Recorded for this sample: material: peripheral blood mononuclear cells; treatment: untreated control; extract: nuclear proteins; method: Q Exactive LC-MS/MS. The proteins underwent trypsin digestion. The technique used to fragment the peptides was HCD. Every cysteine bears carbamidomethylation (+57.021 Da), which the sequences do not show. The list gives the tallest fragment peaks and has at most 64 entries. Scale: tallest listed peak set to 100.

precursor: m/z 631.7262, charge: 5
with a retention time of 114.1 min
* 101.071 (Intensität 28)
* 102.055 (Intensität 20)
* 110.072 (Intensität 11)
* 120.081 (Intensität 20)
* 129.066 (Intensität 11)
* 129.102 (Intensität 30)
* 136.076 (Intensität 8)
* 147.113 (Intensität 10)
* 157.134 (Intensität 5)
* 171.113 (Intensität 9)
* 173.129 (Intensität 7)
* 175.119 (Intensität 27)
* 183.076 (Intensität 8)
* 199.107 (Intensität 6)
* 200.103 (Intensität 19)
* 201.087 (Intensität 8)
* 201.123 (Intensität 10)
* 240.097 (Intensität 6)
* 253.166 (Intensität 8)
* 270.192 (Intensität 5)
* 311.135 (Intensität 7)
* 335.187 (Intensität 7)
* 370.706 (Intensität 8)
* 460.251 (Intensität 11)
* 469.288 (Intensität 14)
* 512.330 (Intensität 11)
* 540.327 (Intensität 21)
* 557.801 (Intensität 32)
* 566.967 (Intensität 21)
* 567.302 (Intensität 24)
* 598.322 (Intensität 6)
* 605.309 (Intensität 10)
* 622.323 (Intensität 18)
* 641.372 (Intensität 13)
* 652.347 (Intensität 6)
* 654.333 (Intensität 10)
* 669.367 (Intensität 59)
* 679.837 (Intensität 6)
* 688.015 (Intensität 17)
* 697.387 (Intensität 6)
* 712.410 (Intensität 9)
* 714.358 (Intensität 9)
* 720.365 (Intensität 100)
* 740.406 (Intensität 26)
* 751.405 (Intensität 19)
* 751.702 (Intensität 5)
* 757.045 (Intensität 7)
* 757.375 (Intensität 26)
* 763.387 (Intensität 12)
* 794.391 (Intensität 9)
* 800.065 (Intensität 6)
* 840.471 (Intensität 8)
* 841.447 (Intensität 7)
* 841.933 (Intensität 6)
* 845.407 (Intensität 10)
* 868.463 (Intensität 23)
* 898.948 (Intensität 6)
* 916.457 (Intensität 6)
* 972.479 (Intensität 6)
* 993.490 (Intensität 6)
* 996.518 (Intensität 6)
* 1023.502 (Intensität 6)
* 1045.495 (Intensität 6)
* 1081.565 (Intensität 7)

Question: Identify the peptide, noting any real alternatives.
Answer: LRAQAEAQQPTFDALRDELRGAQEVGER
Estimated confidence: very high

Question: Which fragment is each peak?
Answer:
101.071  immonium Q
102.055  immonium E
120.081  immonium F
129.066  int(GA)
171.113  int(PT-CO)
175.119  y1
183.076  int(AE-H2O)
199.107  int(PT)
200.103  int(AQ)
201.087  int(AE)
253.166  b2-NH3
270.192  b2
335.187  b6++
370.706  b7++
460.251  y4
469.288  b4
512.330  a5
540.327  b5
557.801  y10++
566.967  y15+++
567.302  y15+++ iso1
605.309  y16+++
622.323  y11++
641.372  a6
652.347  b6-NH3
654.333  y17+++
669.367  b6
679.837  y12++
688.015  y18+++
712.410  a7
720.365  y19+++
740.406  b7
840.471  a8
845.407  y8
868.463  b8
898.948  y16-NH3++
972.479  y17-NH3++
996.518  b9